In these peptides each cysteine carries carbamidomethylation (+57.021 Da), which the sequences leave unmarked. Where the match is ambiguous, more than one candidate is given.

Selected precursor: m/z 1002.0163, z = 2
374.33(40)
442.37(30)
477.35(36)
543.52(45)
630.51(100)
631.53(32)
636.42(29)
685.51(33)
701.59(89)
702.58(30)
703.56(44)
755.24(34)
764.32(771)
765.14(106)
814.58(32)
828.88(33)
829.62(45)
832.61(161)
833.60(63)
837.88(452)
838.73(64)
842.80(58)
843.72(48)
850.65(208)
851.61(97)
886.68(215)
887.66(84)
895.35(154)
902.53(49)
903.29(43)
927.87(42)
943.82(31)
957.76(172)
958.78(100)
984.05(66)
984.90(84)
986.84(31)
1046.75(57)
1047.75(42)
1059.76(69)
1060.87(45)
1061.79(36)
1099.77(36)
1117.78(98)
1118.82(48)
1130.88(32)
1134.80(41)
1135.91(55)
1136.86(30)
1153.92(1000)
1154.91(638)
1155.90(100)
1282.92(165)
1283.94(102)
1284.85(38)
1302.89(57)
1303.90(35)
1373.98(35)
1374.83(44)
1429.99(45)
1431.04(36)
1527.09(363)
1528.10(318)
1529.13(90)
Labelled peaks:
442.37 → y4
477.35 → b4
543.52 → y5
630.51 → y6
631.53 → y6 M+1
701.59 → y7
702.58 → y7 M+1
703.56 → b6-H2O
764.32 → y15 2+
829.62 → y8
832.61 → b7-H2O
837.88 → y16 2+
850.65 → b7
851.61 → b7 M+1
886.68 → y9
887.66 → y9 M+1
895.35 → y17 2+
957.76 → y10
958.78 → y10 M+1
1046.75 → b9
1047.75 → b9 M+1
1099.77 → b10-H2O
1117.78 → b10
1118.82 → b10 M+1
1135.91 → y12-H2O
1153.92 → y12
1154.91 → y12 M+1
1282.92 → y13
1283.94 → y13 M+1
1302.89 → b12
1303.90 → b12 M+1
1373.98 → b13
1429.99 → y14
1431.04 → y14 M+1
1527.09 → y15
1528.10 → y15 M+1
Peptide: TIDFPFEPVAGQASTGPLR
Estimated probability: 0.99
Mods: none
Molecular formula: C91H139N23O28
Error: +1.0 ppm
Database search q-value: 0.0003

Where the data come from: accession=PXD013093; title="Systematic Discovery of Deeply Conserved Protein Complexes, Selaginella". Sample origin: Selaginella moellendorffii. Sample conditions: run type: fraction series; material: green tissue; extract: native protein extract, size exclusion chromatography; fraction: SEC fraction 30. Enzyme: trypsin. The peptides were measured on Orbitrap Fusion Lumos. Low-resolution MS/MS; allow 0.5 m/z on fragment masses.